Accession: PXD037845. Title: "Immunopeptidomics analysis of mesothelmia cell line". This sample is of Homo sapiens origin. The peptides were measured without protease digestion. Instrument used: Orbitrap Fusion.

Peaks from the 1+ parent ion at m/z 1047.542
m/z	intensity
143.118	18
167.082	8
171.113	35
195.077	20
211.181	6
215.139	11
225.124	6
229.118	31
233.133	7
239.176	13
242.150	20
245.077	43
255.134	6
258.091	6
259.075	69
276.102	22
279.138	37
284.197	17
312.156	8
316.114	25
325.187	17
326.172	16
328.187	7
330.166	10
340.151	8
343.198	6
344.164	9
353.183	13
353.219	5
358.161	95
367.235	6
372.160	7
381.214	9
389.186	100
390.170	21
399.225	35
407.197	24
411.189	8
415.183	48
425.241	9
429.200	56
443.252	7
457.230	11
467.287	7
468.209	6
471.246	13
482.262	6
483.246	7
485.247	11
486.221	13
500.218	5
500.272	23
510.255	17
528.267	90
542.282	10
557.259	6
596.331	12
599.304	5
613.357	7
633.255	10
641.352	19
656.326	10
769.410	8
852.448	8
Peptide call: AVIDEIQM(ox)I [99%]
Modifications: oxidation on M8
Elemental formula: C45H78N10O16S
Matched intensity: 50%
Backbone bonds with an ion: 6 of 8
Protein: ATP-dependent RNA helicase SUPV3L1, mitochondrial (SUPV3L1, Q8IYB8)
Location: 288-296
Protein's organism: Homo sapiens
Precursor neutral mass: 1046.535 Da
Residues the ladder does not order: A1-V2, M8-I9
Ion assignments:
143.118 a2
171.113 b2
215.139 y2-CH4SO
279.138 y2
284.197 b3
328.187 int VID
340.151 int IDE-H2O
343.198 y3-CH4SO
358.161 int IDE
381.214 b4-H2O
389.186 y3-H2O
399.225 b4
407.197 y3
457.230 int VIDE
471.246 int IDEI
486.221 int DEIQ
500.272 a5
510.255 b5-H2O
528.267 b5
613.357 a6
641.352 b6
769.410 b7
852.448 b8-CH4SO